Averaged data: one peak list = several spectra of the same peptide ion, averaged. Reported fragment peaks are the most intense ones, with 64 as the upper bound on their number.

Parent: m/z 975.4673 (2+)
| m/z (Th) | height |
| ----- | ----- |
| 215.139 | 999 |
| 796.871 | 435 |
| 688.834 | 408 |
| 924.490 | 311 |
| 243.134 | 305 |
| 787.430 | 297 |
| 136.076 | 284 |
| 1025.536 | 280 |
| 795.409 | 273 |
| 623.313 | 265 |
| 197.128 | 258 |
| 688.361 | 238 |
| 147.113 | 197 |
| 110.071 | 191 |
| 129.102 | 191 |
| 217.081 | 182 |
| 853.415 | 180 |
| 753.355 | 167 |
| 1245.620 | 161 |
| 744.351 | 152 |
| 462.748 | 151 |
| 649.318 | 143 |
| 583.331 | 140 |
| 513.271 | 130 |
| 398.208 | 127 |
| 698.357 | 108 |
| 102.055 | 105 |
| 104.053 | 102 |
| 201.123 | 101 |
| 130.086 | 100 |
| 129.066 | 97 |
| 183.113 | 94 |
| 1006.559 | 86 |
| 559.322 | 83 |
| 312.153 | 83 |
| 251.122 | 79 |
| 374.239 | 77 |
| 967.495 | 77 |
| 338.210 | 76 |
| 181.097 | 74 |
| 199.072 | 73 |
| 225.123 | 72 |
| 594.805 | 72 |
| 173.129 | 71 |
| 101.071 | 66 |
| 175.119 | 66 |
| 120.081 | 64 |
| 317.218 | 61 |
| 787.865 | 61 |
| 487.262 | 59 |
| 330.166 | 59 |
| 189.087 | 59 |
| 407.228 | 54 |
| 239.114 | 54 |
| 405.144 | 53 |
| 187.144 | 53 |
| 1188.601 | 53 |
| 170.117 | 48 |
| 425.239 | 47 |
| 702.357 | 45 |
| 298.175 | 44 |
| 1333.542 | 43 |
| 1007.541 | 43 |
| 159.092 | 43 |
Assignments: 147.113 [y(1)+ +K]; 317.218 [y(3)+ +GL]; 374.239 [y(4)+ +G]; 559.322 [y(6)+ +NA]; 688.361 [y(7)+ +E]; 787.430 [y(8)+ +V]; 924.490 [y(9)+ +H]; 462.748 [y(9)++]; 1025.536 [y(10)+ +T]; 513.271 [y(10)++]; 1188.601 [y(11)+ +Y]; 594.805 [y(11)++]; 1245.620 [y(12)+ +G]; 623.313 [y(12)++]; 129.102 [y(1)-H2O+]; 130.086 [y(1)-NH3+]; 201.123 [a(2)+]; 312.153 [internal-LSE-H2O]; 330.166 [internal-LSE]; 102.055 [Imm-E]; 104.053 [Imm-M]; 110.071 [Imm-H]; 136.076 [Imm-Y]
Possible identities:
1. DILSEM(+15.99)GYTHVENAGGLK	firm
Formula: C83H132N22O30S
Calculated monoisotopic mass: 1948.9200 Da
Explained intensity: 39%
Residues whose order the peaks leave open: D1-M6, N13-A14, G16-L17

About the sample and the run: Organism(s): Escherichia coli. How were the ions fragmented? By HCD.